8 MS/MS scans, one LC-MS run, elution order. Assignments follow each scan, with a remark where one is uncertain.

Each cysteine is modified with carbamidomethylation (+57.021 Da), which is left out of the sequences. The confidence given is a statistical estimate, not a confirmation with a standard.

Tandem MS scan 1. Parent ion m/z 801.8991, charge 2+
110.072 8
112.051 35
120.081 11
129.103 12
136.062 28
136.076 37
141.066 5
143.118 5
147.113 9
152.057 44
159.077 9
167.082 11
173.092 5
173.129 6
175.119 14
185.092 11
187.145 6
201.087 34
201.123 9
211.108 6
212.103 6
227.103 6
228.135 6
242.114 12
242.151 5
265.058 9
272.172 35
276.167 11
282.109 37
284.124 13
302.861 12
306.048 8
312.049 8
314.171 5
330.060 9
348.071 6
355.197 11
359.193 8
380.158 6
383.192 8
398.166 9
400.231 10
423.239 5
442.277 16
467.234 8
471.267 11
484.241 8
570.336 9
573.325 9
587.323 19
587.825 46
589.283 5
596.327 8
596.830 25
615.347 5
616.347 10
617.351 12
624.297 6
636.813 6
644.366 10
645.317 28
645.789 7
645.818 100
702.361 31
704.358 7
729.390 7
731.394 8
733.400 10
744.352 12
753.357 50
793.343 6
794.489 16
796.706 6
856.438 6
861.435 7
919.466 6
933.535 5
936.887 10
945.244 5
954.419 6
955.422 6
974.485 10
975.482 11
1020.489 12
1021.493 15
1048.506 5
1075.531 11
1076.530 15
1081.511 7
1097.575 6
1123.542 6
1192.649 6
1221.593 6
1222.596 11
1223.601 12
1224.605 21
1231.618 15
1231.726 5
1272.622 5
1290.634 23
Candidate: AELPGSSS[+79.9663]PLLAQPR
Reliability: tentative
Next best: AELPGSS[+79.9663]SPLLAQPR (doubtful); AELPGS[+79.9663]SSPLLAQPR (doubtful)
Too few site-determining ions to place the modification firmly.
Species: Homo sapiens
Ion assignments (first sequence): a2 = 173.09, y1 = 175.12, b2 = 201.09, y2 = 272.17, b3 = 314.17, y3 = 400.23, y4 = 471.27, y12-H3PO4++ = 596.33, b7-H2O = 624.30, y12++ = 645.32, y7 = 794.49

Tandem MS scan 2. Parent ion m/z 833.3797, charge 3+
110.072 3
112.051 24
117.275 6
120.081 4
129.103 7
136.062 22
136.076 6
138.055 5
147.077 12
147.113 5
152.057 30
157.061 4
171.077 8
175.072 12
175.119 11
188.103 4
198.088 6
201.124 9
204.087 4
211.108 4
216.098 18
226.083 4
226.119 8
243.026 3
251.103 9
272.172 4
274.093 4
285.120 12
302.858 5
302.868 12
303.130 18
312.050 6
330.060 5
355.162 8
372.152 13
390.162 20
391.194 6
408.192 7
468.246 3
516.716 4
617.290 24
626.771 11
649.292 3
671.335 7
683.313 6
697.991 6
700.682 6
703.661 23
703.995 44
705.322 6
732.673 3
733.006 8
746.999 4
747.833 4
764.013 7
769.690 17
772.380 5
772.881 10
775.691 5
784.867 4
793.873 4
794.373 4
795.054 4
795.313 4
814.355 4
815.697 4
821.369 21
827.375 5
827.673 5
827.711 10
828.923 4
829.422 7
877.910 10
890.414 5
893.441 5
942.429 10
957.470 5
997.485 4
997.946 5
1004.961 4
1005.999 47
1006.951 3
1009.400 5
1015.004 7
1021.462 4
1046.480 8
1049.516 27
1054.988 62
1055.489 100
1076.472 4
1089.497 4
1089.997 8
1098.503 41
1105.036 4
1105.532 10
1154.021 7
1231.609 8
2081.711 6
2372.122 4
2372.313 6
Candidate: SSQSPQELFEISRPQS[+79.9663]PESER
Reliability: confident
Calculated mass: 2497.1122 Da; Explained intensity: 59%; Bonds covered: 13 of 20; Species: Homo sapiens
Ion assignments: imm F = 120.08, a2 = 147.08, b2-H2O = 157.06, b2 = 175.07, y1 = 175.12, int(SQ-CO) = 188.10, int(SQ-H2O) = 198.09, int(IS) = 201.12, int(SQ) = 216.10, int(PQ) = 226.12, b3-H2O = 285.12, b3 = 303.13, int(PQE) = 355.16, b4-H2O = 372.15, b4 = 390.16, y3 = 391.19, int(PQEL) = 468.25, y5 = 617.29, y10++ = 626.77, y11++ = 683.31, y18+++ = 732.67, y18+++ iso1 = 733.01, y12++ = 747.83, y13-H3PO4++ = 772.38, y13++ = 821.37, parent-H2O+++ = 827.38, parent-NH3+++ = 827.71, y14-H3PO4++ = 828.92, y14++ = 877.91, y15-H3PO4++ = 893.44, y15++ = 942.43, y16-H3PO4++ = 957.47, y16-NH3++ = 997.95, y17-H3PO4++ = 1006.00, y8 = 1009.40, y17-NH3++ = 1046.48, y18-H3PO4++ = 1049.52, y17++ = 1054.99, y17++ iso1 = 1055.49, y18-H2O++ = 1089.50, y18-NH3++ = 1090.00, y18++ = 1098.50, y19-NH3++ = 1154.02

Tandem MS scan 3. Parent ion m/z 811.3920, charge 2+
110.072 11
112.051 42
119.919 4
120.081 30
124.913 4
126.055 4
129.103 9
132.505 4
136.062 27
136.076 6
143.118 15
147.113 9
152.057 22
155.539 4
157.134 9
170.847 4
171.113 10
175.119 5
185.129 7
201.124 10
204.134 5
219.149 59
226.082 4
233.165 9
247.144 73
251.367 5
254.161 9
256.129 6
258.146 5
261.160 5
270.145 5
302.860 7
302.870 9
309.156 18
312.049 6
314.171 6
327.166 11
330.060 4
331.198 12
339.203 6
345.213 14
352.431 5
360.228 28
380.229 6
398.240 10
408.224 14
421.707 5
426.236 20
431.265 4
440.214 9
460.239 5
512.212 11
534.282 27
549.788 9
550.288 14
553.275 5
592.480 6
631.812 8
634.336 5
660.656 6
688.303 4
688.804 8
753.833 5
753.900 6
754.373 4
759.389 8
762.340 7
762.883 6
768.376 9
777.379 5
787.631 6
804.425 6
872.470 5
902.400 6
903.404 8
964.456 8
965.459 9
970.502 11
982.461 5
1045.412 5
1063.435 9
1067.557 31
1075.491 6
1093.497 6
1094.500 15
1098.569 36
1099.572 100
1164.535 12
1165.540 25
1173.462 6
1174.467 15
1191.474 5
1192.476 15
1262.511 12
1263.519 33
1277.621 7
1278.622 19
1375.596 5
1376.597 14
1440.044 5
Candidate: GLSS[+79.9663]VPEIAEVEPSK
Reliability: fairly confident
Next best: GLS[+79.9663]SVPEIAEVEPSK (doubtful)
Too few site-determining ions to place the modification firmly.
Calculated mass: 1620.7648 Da; Explained intensity: 13%; Bonds covered: 8 of 14; Species: Homo sapiens
Ion assignments (first sequence): y1-H2O = 129.10, a2 = 143.12, y1 = 147.11, b2 = 171.11, b3 = 258.15, y3-NH3 = 314.17, b4-H3PO4 = 327.17, y3 = 331.20, b5-H3PO4 = 426.24, y4 = 460.24, y10++ = 549.79, y7 = 759.39, y8 = 872.47, y10 = 1098.57

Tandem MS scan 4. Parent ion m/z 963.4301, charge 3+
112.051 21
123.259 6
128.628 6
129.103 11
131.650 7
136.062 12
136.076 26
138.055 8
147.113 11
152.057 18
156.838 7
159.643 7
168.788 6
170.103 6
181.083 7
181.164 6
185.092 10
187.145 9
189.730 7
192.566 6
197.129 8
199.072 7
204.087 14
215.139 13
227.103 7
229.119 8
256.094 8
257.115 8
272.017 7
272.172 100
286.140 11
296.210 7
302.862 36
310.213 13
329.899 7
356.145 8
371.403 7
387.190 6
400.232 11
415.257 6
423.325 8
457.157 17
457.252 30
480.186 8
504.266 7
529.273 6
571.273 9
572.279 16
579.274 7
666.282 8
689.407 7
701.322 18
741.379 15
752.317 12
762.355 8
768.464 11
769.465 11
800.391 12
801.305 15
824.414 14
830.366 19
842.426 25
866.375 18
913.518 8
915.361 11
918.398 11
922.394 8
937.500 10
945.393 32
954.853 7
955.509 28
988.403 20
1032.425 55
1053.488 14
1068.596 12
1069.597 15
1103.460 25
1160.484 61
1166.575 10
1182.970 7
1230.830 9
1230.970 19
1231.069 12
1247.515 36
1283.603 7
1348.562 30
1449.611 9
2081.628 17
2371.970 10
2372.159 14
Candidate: LTLSGS[+79.9663]DSVILGDTTTSGASDEEDGQPR
Reliability: tentative
Next best: LTLSGSDS[+79.9663]VILGDTTTSGASDEEDGQPR (doubtful); LTLS[+79.9663]GSDSVILGDTTTSGASDEEDGQPR (doubtful)
Too few site-determining ions to place the modification firmly.
Species: Homo sapiens
Ion assignments (first sequence): a2 = 187.15, b2-H2O = 197.13, b2 = 215.14, y2 = 272.17, int(LGD) = 286.14, b3-H2O = 310.21, int(LGDT) = 387.19, y3 = 400.23, b4 = 415.26, y4 = 457.25, y5 = 572.28, y6 = 701.32, y7 = 830.37, b9-H3PO4 = 842.43, y18++ = 918.40, b9-H2O = 922.39, y8 = 945.39, b10-H3PO4 = 955.51, y9 = 1032.43, b10 = 1053.49, b11-H3PO4 = 1068.60, b11-H3PO4 iso1 = 1069.60, y10 = 1103.46, y11 = 1160.48, b11 = 1166.58, y12 = 1247.52, y13 = 1348.56, y14 = 1449.61

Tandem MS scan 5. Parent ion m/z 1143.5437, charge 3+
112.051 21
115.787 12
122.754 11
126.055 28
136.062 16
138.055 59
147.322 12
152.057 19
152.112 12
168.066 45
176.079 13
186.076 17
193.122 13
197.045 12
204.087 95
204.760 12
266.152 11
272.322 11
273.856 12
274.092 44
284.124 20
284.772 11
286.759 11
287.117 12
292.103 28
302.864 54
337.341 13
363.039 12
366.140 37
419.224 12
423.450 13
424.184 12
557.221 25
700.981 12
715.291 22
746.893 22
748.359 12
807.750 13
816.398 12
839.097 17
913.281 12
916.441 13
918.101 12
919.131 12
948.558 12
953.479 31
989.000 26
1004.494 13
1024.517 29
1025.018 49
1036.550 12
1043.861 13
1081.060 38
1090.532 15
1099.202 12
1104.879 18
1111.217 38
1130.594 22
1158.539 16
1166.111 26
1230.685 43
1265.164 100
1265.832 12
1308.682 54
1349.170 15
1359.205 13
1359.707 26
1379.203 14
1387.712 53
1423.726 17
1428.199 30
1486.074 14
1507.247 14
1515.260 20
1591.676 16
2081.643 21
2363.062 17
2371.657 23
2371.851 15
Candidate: DSVDS[+79.9663]AGTSPTAVLAAGEEVGAGGGPGGGRPGAGTPLR
Reliability: leaning
Next best: DS[+79.9663]VDSAGTSPTAVLAAGEEVGAGGGPGGGRPGAGTPLR (doubtful)
Too few site-determining ions to place the modification firmly.
Species: Homo sapiens
Ion assignments (first sequence): b3-H2O = 284.12, b6-H3PO4 = 557.22, b8-H3PO4 = 715.29, y22++ = 953.48, y23++ = 989.00, y24++ = 1024.52, y24++ iso1 = 1025.02, y25++ = 1081.06, y26++ = 1130.59, y27++ = 1166.11, y29++ = 1265.16, y30++ = 1308.68, y31++ = 1359.21, y31++ iso1 = 1359.71, y32-NH3++ = 1379.20, y32++ = 1387.71, y35-H3PO4++ = 1515.26

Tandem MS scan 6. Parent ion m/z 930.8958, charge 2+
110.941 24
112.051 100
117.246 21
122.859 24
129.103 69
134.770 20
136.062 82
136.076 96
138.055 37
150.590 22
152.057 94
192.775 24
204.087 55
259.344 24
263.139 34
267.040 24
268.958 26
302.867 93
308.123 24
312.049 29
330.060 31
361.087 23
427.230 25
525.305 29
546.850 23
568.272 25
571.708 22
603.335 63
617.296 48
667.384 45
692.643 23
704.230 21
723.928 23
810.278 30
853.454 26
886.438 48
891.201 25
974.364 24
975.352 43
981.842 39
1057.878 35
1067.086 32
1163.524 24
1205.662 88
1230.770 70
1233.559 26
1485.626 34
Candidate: ILDQM[+15.9949]PATPSSPMY[+79.9663]VD
Reliability: tentative
Next best: ILDQM[+15.9949]PATPSS[+79.9663]PMYVD (doubtful)
Too few site-determining ions to place the modification firmly.
Ion assignments (first sequence): imm Y = 136.08, b5 = 617.30, y5 = 704.23, b8 = 886.44, y8 = 975.35

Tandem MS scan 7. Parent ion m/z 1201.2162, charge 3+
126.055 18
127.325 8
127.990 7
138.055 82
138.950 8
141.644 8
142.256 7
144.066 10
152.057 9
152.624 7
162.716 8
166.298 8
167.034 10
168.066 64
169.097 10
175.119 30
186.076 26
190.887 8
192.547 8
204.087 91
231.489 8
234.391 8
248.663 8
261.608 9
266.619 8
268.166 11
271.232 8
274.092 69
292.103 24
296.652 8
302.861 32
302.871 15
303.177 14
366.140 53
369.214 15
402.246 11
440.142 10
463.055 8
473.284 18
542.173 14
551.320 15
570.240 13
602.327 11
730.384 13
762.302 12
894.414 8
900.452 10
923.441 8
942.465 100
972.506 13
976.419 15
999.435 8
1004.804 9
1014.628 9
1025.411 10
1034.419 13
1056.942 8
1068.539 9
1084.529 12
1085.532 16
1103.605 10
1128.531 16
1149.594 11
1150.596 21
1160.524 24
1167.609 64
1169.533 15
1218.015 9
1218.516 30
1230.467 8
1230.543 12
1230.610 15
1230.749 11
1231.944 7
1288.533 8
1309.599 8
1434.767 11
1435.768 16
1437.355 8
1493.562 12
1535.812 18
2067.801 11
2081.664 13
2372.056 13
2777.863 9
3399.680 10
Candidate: GPSPLVTM[+15.9949]TPAVPAVTPVDEESS[+79.9663]DGEPDQEAVQR
Reliability: tentative
Next best: GPSPLVTM[+15.9949]TPAVPAVTPVDEES[+79.9663]SDGEPDQEAVQR (tentative)
Too few site-determining ions to place the modification firmly.
Species: Homo sapiens
Ion assignments (first sequence): y1 = 175.12, int(PAV) = 268.17, y2 = 303.18, int(TPAV) = 369.21, y3 = 402.25, y4 = 473.28, b6 = 551.32, int(PVDEE) = 570.24, y5 = 602.33, y6 = 730.38, b9 = 900.45, y8 = 942.47, b11 = 1068.54, b12-CH4SO = 1103.61, y10 = 1128.53, b12-H2O = 1149.59, b12 = 1167.61, y22++ = 1218.02, b15 = 1434.77, b15 iso1 = 1435.77, b16 = 1535.81

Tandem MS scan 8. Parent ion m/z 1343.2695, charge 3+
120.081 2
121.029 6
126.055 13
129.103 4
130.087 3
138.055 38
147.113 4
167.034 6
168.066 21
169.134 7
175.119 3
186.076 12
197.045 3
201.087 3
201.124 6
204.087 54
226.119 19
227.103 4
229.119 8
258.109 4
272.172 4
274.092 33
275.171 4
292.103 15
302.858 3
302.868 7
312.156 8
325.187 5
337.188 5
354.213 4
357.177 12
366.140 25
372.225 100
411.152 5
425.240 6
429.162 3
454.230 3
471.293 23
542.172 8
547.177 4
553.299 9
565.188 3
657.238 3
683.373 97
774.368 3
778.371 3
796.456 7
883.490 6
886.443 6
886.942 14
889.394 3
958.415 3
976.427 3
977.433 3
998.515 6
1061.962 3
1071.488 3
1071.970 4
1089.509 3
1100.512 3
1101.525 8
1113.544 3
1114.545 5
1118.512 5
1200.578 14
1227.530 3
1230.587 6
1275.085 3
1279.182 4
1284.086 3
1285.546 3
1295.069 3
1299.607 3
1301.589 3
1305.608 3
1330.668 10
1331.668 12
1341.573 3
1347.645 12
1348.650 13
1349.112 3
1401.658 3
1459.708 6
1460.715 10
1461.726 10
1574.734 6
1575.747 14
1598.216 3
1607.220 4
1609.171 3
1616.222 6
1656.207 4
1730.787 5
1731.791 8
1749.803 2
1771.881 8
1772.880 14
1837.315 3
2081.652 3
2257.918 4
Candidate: VEQPVPDHSELVEDSS[+79.9663]PDSEPVDLFSDDSIPDVPQK
Reliability: leaning
Next best: VEQPVPDHSELVEDS[+79.9663]SPDSEPVDLFSDDSIPDVPQK (doubtful); VEQPVPDHSELVEDSSPDS[+79.9663]EPVDLFSDDSIPDVPQK (doubtful)
Too few site-determining ions to place the modification firmly.
Species: Homo sapiens
Ion assignments (first sequence): imm F = 120.08, y1-H2O = 129.10, y1-NH3 = 130.09, y1 = 147.11, a2 = 201.12, int(QP) = 226.12, int(EP) = 227.10, b2 = 229.12, int(EQ) = 258.11, y2 = 275.17, int(VPD) = 312.16, int(QPV) = 325.19, y3-H2O = 354.21, b3 = 357.18, y3 = 372.23, int(PVDL) = 425.24, int(PDSE) = 429.16, b4 = 454.23, y4 = 471.29, b5 = 553.30, y6 = 683.37, y7 = 796.46, y8 = 883.49, y16++ = 886.44, y9 = 998.52, y20++ = 1100.51, y10 = 1113.54, b10 = 1118.51, y11 = 1200.58, y22++ = 1227.53, b12 = 1330.67, b12 iso1 = 1331.67, y12 = 1347.65, y12 iso1 = 1348.65, b13 = 1459.71, y13 = 1460.72, y13 iso1 = 1461.73, b14 = 1574.73, y14 = 1575.75, b16-H3PO4 = 1730.79, b16-H3PO4 iso1 = 1731.79, y16 = 1771.88, y16 iso1 = 1772.88

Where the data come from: Organism(s): Homo sapiens. Postmortem brain regions affected in the limbic stage of Alzheimer's disease (Braak III-IV) were compared with control brains by global proteomics, acetylation stoichiometry and phosphoproteomics. The regions are total hippocampus, CA1, entorhinal cortex and perirhinal cortex. Only 7 runs are deposited here, all from Alzheimer's disease tissue, mostly phosphoproteome runs. The sample: material: brain tissue, entorhinal cortex; clinical group: Alzheimer's disease (Braak stage III-IV); extract: Fe(III)-IMAC phosphopeptide enrichment. Proteins were digested with trypsin. Acquisition details: instrument Q Exactive HF, fragmentation HCD.